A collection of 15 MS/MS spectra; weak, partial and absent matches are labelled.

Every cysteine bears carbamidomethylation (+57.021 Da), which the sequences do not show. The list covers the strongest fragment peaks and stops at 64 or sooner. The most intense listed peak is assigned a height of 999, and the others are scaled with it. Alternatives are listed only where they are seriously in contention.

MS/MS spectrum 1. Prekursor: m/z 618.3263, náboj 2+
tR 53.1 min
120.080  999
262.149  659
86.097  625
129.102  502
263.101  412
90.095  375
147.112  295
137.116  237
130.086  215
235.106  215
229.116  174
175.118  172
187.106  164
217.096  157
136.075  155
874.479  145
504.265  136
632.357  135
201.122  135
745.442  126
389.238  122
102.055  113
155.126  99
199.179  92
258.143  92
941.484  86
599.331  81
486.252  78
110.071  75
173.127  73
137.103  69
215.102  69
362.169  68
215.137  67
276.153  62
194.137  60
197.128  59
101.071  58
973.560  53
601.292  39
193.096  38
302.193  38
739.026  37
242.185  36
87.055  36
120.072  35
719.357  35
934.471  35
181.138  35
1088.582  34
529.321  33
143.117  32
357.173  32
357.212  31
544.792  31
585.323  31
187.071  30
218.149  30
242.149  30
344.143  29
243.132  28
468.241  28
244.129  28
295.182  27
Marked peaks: 86.097 = imm(L/I); 102.055 = imm(E); 120.080 = imm(F); 129.102 = y_1-H2O+; 130.086 = y_1-NH3+; 147.112 = y_1+; 187.106 = int. DV-CO; 201.122 = int. VQ(deam)-CO; 215.102 = int. DV; 215.137 = int. Q(deam)L-CO; 229.116 = int. VQ(deam); 235.106 = a_2+; 242.185 = int. LK; 243.132 = int. Q(deam)L; 244.129 = int. KD; 258.143 = y_2-H2O+; 263.101 = b_2+; 276.153 = y_2+; 344.143 = int. DVQ(deam); 357.212 = int. LKD; 362.169 = b_3+; 389.238 = y_3+; 486.252 = y_4-H2O+; 504.265 = y_4+; 544.792 = y_9++; 632.357 = y_5+; 745.442 = y_6+; 874.479 = y_7+; 973.560 = y_8+; 1088.582 = y_9+
Top hit: FDVQ(deam)LKDLEK
P(correct): 99%

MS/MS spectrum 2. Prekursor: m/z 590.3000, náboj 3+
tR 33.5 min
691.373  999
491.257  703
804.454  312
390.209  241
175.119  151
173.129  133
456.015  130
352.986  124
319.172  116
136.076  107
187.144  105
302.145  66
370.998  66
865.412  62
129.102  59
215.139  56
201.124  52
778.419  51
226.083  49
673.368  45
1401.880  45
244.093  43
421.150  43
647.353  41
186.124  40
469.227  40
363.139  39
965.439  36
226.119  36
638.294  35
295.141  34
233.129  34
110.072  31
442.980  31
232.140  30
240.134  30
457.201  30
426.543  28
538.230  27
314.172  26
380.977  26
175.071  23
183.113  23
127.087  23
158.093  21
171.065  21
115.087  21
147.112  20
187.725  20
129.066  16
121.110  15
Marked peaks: 110.072 = imm(H); 158.093 = y_1-NH3+; 173.129 = int. TV-CO; 175.119 = y_1+; 183.113 = int. TV-H2O; 187.144 = int. LT-CO; 201.124 = int. TV; 215.139 = int. LT; 226.083 = b_2-H2O+; 232.140 = y_2+; 244.093 = b_2+; 302.145 = y_3-NH3+; 319.172 = y_3+; 363.139 = b_3-H2O+; 390.209 = y_4+; 457.201 = int. NENV; 491.257 = y_5+; 673.368 = y_7-H2O+; 691.373 = y_7+; 804.454 = y_8+; 965.439 = b_8+
Top hit: ENHKNENVLTVTASGR
P(correct): 99%

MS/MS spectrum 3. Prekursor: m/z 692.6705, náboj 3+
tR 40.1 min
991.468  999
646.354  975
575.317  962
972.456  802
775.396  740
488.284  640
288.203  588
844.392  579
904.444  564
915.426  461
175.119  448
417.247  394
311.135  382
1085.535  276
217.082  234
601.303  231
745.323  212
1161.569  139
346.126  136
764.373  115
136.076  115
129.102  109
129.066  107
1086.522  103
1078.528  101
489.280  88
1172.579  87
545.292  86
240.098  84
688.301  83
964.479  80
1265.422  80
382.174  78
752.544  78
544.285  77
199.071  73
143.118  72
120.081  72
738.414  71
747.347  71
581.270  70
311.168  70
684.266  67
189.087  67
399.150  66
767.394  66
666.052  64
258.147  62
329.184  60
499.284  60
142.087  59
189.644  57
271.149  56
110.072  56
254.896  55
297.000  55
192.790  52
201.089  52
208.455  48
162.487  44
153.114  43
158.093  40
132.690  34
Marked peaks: 129.066 = int. AG; 158.093 = y_1-NH3+; 175.119 = y_1+; 189.087 = int. ST; 199.071 = int. SE-H2O; 201.089 = int. EA; 217.082 = int. SE; 258.147 = int. TGV; 271.149 = b_2+; 288.203 = y_2+; 329.184 = int. TGVA; 346.126 = int. SEE; 417.247 = y_3+; 488.284 = y_4+; 575.317 = y_5+; 646.354 = y_6+; 688.301 = b_6+; 745.323 = b_7+; 775.396 = y_7+; 844.392 = b_8+; 904.444 = y_8+; 915.426 = b_9+; 972.456 = b_10+; 991.468 = y_9+; 1085.535 = b_11+; 1161.569 = y_11+; 1172.579 = b_12+
Top hit: NRN(deam)NSTGVAGLSEEASAELR
P(correct): 35%
Not ruled out: N(deam)RNNSTGVAGLSEEASAELR [30%]; NRNN(deam)STGVAGLSEEASAELR [30%]
Localization is not certain.

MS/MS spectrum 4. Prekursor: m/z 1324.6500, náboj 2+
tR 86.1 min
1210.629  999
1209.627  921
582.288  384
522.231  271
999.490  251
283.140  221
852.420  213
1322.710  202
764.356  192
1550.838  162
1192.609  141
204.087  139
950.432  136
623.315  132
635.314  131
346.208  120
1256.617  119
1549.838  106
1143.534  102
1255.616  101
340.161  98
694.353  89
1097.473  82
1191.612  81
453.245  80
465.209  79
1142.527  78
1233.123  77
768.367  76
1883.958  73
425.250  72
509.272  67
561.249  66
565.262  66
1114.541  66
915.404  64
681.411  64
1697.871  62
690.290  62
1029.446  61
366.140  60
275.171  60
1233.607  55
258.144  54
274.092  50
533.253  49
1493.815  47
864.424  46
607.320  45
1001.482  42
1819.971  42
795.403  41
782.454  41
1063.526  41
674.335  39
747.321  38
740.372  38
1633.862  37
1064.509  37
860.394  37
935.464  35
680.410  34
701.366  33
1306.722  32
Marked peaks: 258.144 = y_2-NH3+; 275.171 = y_2+; 283.140 = int. PGQ; 340.161 = int. PGQG; 346.208 = y_3+; 453.245 = int. PGQGL; 465.209 = b_5-H2O+; 509.272 = y_4+; 522.231 = b_6-H2O+; 582.288 = int. PGQGLE; 623.315 = y_5+; 635.314 = b_7-H2O+; 694.353 = y_6+; 764.356 = b_8-H2O+; 795.403 = y_7+; 852.420 = y_8+; 950.432 = b_9-H2O+; 999.490 = y_9+; 1191.612 = y_11-H2O+; 1192.609 = y_11-NH3+; 1209.627 = y_11+; 1210.629 = y_11+ 13C; 1322.710 = y_12+; 1549.838 = y_15+; 1550.838 = y_15+ 13C
Top hit: Q(deam)APGQGLEWMGGIIPIFGTANYAQK
P(correct): 85%
Not ruled out: none of these [15%]

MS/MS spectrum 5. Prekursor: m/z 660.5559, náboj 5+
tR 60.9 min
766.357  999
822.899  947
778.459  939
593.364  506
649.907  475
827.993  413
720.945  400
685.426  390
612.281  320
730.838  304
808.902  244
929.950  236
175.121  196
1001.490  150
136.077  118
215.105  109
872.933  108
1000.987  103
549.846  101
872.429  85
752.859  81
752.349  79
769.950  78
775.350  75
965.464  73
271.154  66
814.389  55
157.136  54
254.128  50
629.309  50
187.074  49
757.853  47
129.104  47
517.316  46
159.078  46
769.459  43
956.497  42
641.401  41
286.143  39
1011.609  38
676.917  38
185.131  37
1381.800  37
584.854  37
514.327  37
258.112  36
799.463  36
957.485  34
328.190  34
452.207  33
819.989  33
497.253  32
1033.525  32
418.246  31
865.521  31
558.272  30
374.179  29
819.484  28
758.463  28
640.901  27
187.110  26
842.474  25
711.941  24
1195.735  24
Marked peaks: 136.077 = imm(Y); 157.136 = int. AI-CO; 159.078 = int. TG; 175.121 = y_1+; 185.131 = int. AI; 187.074 = int. GE; 187.110 = int. VD-CO; 215.105 = int. VD; 254.128 = b_2-NH3+; 258.112 = int. GEA; 271.154 = b_2+; 286.143 = int. VDA; 328.190 = int. IVD; 418.246 = y_3+; 452.207 = b_7++; 497.253 = b_4+; 514.327 = y_8++; 517.316 = y_4+; 549.846 = y_9++; 584.854 = y_10-NH3++; 593.364 = y_10++; 612.281 = b_5+; 640.901 = y_11-H2O++; 641.401 = y_11-H2O++ 13C; 649.907 = y_11++; 676.917 = y_12-NH3++; 685.426 = y_12++; 711.941 = y_13-H2O++; 720.945 = y_13++; 730.838 = b_13++; 758.463 = y_6+; 766.357 = b_14++; 769.459 = y_14-H2O++; 769.950 = y_14-NH3++; 775.350 = b_6+; 778.459 = y_14++; 799.463 = y_23+++; 814.389 = b_15-NH3++; 819.484 = y_15-NH3++; 819.989 = y_15-NH3++ 13C; 822.899 = b_15++; 827.993 = y_15++; 872.429 = b_16++; 872.933 = b_16++ 13C; 929.950 = b_17++; 965.464 = b_18++; 1000.987 = b_19++; 1001.490 = b_19++ 13C
Top hit: NRPEDYQGGRTGEAIVDAALSALRQLVKDR
P(correct): 99%

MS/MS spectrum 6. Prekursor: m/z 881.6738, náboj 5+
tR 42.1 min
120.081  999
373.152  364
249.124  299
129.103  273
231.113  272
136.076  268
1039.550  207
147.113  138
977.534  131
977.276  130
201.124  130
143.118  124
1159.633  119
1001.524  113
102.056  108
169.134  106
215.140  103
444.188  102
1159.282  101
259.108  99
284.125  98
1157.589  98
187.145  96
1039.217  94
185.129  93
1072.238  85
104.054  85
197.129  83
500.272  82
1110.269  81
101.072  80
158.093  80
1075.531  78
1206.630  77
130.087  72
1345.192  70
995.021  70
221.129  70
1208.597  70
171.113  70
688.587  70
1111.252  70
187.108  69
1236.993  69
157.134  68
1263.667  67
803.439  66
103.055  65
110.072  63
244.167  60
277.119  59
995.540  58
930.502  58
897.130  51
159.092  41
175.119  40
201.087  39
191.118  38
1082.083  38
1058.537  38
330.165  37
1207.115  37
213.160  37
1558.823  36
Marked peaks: 102.056 = imm(E); 110.072 = imm(H); 120.081 = imm(F); 129.103 = y_1-H2O+; 130.087 = y_1-NH3+; 136.076 = imm(Y); 147.113 = y_1+; 187.145 = a_2+; 197.129 = b_2-H2O+; 215.140 = b_2+; 330.165 = b_3+; 500.272 = b_5+; 897.130 = y_23+++; 930.502 = b_9+; 1001.524 = y_26+++; 1039.217 = y_27+++; 1039.550 = y_27+++ 13C; 1072.238 = y_28+++; 1157.589 = y_20++; 1207.115 = y_21++; 1236.993 = y_32+++; 1263.667 = y_22++; 1345.192 = y_23++
Top hit: LTDVAPVSFFLVLDVVYLVYESKHLHEGAKSETAEELKK
P(correct): 90%

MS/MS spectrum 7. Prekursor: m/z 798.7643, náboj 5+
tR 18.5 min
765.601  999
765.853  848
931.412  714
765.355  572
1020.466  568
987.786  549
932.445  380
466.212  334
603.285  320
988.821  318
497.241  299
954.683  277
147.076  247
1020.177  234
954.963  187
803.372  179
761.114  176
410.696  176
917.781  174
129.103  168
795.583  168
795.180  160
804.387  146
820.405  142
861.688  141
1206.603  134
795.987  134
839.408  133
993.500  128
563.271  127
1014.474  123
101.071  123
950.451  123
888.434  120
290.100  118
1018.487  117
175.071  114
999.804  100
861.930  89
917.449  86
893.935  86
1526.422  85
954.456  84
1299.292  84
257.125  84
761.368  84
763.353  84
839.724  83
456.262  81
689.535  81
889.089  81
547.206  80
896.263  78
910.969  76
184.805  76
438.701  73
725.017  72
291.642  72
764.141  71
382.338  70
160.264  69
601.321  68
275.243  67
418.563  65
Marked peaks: 101.071 = imm(Q); 147.076 = a_2+; 175.071 = b_2+; 257.125 = int. QGA; 290.100 = b_3+; 456.262 = y_4+; 466.212 = b_8++; 497.241 = y_9++; 547.206 = b_5+; 563.271 = b_10++; 603.285 = y_11++; 725.017 = y_20+++; 795.180 = prec-NH3^5; 803.372 = b_7+; 931.412 = b_8+; 987.786 = y_27+++; 993.500 = y_9+; 1018.487 = y_19++
Top hit: SSDEQKQQPPNSFSQQHSETQGAEKPDPESSHSPPR isolated at M+1
P(correct): 80%
Not ruled out: none of these [20%]

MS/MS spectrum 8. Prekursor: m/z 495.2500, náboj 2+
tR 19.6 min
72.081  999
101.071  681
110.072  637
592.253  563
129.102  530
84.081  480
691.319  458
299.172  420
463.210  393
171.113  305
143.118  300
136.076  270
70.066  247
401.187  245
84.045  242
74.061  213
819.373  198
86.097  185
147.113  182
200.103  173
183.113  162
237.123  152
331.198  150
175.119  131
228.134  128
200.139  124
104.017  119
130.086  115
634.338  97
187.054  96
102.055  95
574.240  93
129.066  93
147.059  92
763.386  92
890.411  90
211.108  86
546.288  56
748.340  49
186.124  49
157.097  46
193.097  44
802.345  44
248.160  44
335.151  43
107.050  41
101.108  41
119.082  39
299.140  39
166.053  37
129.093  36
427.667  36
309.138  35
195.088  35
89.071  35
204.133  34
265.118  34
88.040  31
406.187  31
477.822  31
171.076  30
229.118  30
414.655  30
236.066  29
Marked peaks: 72.081 = imm(V); 84.045 = imm(E-H2O); 101.071 = imm(Q); 102.055 = imm(E); 129.066 = int. GA; 143.118 = a_2+; 171.113 = b_2+; 175.119 = y_1+; 200.103 = int. AQ; 200.139 = int. QV-CO; 211.108 = int. VE-H2O; 228.134 = int. QV; 229.118 = int. VE; 299.172 = b_3+; 335.151 = y_2+; 401.187 = y_7-H2O++; 406.187 = y_3+; 463.210 = y_4+; 574.240 = y_5-H2O+; 592.253 = y_5+; 691.319 = y_6+; 802.345 = y_7-NH3+; 819.373 = y_7+; 890.411 = y_8+
Top hit: VAQVEGACR
P(correct): 90%

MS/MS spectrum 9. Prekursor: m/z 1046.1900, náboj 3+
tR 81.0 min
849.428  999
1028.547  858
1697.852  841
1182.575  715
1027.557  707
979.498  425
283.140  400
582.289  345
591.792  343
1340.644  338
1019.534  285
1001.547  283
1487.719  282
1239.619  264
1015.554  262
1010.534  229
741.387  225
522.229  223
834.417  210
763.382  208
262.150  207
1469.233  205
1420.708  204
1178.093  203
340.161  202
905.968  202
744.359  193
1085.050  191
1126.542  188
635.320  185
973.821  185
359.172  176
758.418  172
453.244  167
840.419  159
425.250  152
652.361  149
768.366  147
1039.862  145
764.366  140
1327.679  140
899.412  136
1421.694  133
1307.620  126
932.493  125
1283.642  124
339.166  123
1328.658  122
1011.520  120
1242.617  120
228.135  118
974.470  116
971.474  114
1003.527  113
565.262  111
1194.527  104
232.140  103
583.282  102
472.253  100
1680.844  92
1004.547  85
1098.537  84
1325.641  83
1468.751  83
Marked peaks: 232.140 = y_2+; 359.172 = int. MGGI; 522.229 = b_6-NH3+; 583.282 = y_10-NH3++; 591.792 = y_10++; 635.320 = b_7-NH3+; 744.359 = y_13++; 763.382 = b_8-H2O+; 764.366 = b_8-NH3+; 840.419 = y_15-H2O++; 849.428 = y_15++; 905.968 = y_16++; 1010.534 = y_19-H2O++; 1019.534 = y_19++; 1039.862 = prec-H2O+++; 1085.050 = y_20++; 1178.093 = y_21++; 1182.575 = y_10+; 1194.527 = b_12-H2O+; 1242.617 = y_22++; 1283.642 = y_11+; 1307.620 = b_13-H2O+; 1325.641 = b_13+; 1327.679 = y_24++; 1340.644 = y_12+; 1420.708 = b_14-H2O+; 1421.694 = b_14-NH3+; 1468.751 = y_27++; 1487.719 = y_13+; 1680.844 = y_15-NH3+; 1697.852 = y_15+
Top hit: QAPGQGLEWMGGIIPIFGTANYAQKFQGR isolated at M+1
P(correct): 50%
Not ruled out: Q(deam)APGQGLEWMGGIIPIFGTANYAQKFQGR [30%]; QAPGQ(deam)GLEWMGGIIPIFGTANYAQKFQGR [10%]

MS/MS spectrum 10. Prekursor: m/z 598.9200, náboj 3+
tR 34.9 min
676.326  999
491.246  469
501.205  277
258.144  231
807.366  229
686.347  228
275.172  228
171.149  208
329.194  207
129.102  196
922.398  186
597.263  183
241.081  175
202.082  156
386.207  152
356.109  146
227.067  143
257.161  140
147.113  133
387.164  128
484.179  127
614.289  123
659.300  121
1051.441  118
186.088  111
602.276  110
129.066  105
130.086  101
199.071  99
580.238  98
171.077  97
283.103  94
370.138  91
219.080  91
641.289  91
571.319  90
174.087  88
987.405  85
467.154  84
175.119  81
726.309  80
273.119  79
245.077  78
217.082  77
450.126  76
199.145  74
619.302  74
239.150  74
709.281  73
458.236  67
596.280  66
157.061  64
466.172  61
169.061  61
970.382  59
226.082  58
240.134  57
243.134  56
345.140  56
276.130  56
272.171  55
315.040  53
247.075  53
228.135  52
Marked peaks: 129.102 = y_1-H2O+; 130.086 = y_1-NH3+; 147.113 = y_1+; 174.087 = a_2+; 186.088 = int. GQ; 199.071 = int. SE-H2O; 202.082 = b_2+; 217.082 = int. SE; 219.080 = int. DM-CO; 227.067 = int. ED-H2O; 228.135 = int. NL; 243.134 = int. LE; 245.077 = int. ED; 247.075 = int. DM; 257.161 = y_2-H2O+; 258.144 = y_2-NH3+; 273.119 = int. SGQ; 275.172 = y_2+; 345.140 = int. QSE; 370.138 = b_4-NH3+; 386.207 = y_3-H2O+; 387.164 = b_4+; 484.179 = b_5-NH3+; 491.246 = y_4+; 501.205 = b_5+; 596.280 = b_6-H2O+; 597.263 = b_6-NH3+; 602.276 = y_5-NH3+; 614.289 = b_6+; 619.302 = y_5+; 659.300 = y_6-NH3+; 676.326 = y_6+; 726.309 = b_7-NH3+; 807.366 = y_7+; 922.398 = y_8+; 970.382 = b_9-NH3+; 987.405 = b_9+; 1051.441 = y_9+
Top hit: NSGQNLEEDMGQSEQK isolated at M+1
P(correct): 90%

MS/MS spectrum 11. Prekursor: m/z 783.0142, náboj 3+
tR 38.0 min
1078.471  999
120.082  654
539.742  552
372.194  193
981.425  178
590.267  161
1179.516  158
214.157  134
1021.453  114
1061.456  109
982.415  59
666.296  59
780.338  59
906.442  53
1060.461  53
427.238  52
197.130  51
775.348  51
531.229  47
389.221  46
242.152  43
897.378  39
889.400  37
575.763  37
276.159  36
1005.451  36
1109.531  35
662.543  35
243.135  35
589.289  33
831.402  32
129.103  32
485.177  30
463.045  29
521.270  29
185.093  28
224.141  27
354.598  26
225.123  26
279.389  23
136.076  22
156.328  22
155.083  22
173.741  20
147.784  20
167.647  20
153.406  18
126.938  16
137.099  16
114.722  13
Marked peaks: 120.082 = imm(F); 129.103 = y_1-H2O+; 185.093 = int. PS; 214.157 = a_2+; 224.141 = b_2-H2O+; 225.123 = b_2-NH3+; 242.152 = b_2+; 276.159 = y_2+; 372.194 = b_3-NH3+; 389.221 = b_3+; 531.229 = y_10-NH3++; 539.742 = y_10++; 589.289 = b_5-H2O+; 590.267 = y_11++; 666.296 = y_6+; 775.348 = b_7-NH3+; 780.338 = y_7+; 889.400 = b_8-NH3+; 981.425 = y_9+; 1021.453 = b_9+; 1060.461 = y_10-H2O+; 1061.456 = y_10-NH3+; 1078.471 = y_10+; 1179.516 = y_11+
Top hit: QLFMSANNN(deam)FTPSNNSSSEEK
P(correct): 40%
Not ruled out: QLFMSAN(deam)NNFTPSNNSSSEEK [25%]; QLFMSANN(deam)NFTPSNNSSSEEK [25%]
Localization is not certain.

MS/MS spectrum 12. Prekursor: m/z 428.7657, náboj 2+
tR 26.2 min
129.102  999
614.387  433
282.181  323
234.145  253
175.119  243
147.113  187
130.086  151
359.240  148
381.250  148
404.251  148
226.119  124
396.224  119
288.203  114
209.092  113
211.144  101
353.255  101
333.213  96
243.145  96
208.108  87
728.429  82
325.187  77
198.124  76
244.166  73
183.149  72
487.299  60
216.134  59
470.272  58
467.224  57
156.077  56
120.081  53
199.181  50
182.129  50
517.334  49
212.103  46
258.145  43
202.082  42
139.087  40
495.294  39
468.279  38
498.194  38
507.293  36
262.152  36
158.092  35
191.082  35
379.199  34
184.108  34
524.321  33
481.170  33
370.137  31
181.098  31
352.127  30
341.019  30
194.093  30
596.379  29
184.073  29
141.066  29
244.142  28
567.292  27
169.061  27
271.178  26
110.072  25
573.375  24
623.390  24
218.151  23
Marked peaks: 129.102 = y_1-H2O+; 130.086 = y_1-NH3+; 147.113 = y_1+; 216.134 = y_2-H2O+; 226.119 = b_2-NH3+; 234.145 = y_2+; 243.145 = b_2+; 258.145 = int. AVS; 282.181 = int. PLA; 325.187 = int. NPL; 333.213 = y_3+; 381.250 = int. PLAV; 396.224 = int. NPLA; 404.251 = y_4+; 468.279 = int. PLAVS; 507.293 = b_5-NH3+; 517.334 = y_5+; 524.321 = b_5+; 596.379 = y_6-H2O+; 614.387 = y_6+; 623.390 = b_6+; 728.429 = y_7+
Top hit: KNPLAVSK
P(correct): 99%

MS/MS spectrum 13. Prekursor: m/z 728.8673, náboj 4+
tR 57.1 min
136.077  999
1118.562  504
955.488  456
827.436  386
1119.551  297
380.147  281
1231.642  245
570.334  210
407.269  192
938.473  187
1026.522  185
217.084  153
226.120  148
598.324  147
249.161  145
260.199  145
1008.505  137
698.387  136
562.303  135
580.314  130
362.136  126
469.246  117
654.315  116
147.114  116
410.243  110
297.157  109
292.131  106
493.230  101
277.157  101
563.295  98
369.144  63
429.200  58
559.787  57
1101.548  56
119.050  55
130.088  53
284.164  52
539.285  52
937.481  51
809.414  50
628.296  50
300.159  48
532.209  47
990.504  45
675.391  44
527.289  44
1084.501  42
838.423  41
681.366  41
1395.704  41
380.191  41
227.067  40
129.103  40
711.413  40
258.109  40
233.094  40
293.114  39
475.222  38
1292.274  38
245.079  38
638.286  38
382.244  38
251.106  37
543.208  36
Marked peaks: 129.103 = y_1-H2O+; 130.088 = y_1-NH3+; 136.077 = imm(Y); 147.114 = y_1+; 217.084 = int. SE; 226.120 = int. PQ; 227.067 = int. ED-H2O; 233.094 = int. YS-H2O; 245.079 = int. ED; 251.106 = int. YS; 258.109 = int. QE; 260.199 = y_2+; 277.157 = y_4-NH3++; 284.164 = b_3-H2O+; 292.131 = int. YQ; 293.114 = int. EY; 297.157 = int. PQA; 300.159 = int. DAL; 362.136 = int. YSE-H2O; 380.147 = int. YSE; 407.269 = y_3+; 410.243 = int. PQAL; 429.200 = int. ALED; 469.246 = y_7-H2O++; 493.230 = int. LYSE; 527.289 = b_5+; 539.285 = int. PQALE; 559.787 = y_8++; 570.334 = y_4+; 580.314 = b_6-H2O+; 598.324 = b_6+; 654.315 = int. PQALED; 681.366 = y_5-NH3+; 698.387 = y_5+; 711.413 = b_7+; 827.436 = y_6+; 937.481 = y_7-H2O+; 938.473 = y_7-NH3+; 955.488 = b_9+; 1008.505 = b_10-H2O+; 1026.522 = b_10+; 1118.562 = y_8+; 1231.642 = y_9+
Top hit: ISTPQALEDALYSEYLYQEQYFIK
P(correct): 99%

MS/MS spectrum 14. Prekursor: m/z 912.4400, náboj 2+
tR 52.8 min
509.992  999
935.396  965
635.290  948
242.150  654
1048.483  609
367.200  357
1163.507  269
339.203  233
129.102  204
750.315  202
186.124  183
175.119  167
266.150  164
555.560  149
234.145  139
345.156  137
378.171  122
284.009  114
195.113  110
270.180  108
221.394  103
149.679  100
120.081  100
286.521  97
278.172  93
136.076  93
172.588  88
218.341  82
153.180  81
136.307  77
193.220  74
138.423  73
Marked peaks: 129.102 = a_2+; 136.076 = imm(Y); 175.119 = y_1+; 242.150 = int. IQ; 270.180 = b_3+; 635.290 = y_6+; 750.315 = y_7+; 935.396 = y_9+; 1048.483 = y_10+; 1163.507 = y_11+
Top hit: GVIQVYDLGQDGQGMSR isolated at M+1
P(correct): 85%
Not ruled out: none of these [15%]

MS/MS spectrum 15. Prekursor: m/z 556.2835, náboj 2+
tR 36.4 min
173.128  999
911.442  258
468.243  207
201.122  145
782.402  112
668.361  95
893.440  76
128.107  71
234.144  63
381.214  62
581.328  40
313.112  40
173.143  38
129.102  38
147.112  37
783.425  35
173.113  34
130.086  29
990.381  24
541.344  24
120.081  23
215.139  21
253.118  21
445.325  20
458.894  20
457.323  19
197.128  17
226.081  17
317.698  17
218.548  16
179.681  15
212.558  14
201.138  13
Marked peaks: 120.081 = imm(F); 129.102 = y_1-H2O+; 130.086 = y_1-NH3+; 147.112 = y_1+; 173.128 = a_2+; 201.122 = b_2+; 234.144 = y_2+; 381.214 = y_3+; 468.243 = y_4+; 581.328 = y_5+; 668.361 = y_6+; 782.402 = y_7+; 893.440 = y_8-H2O+; 911.442 = y_8+
Top hit: SIQ(deam)NSISFSK
P(correct): 98%

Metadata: Organism(s): Homo sapiens. Protein cleavage by trypsin. Frag. method: HCD.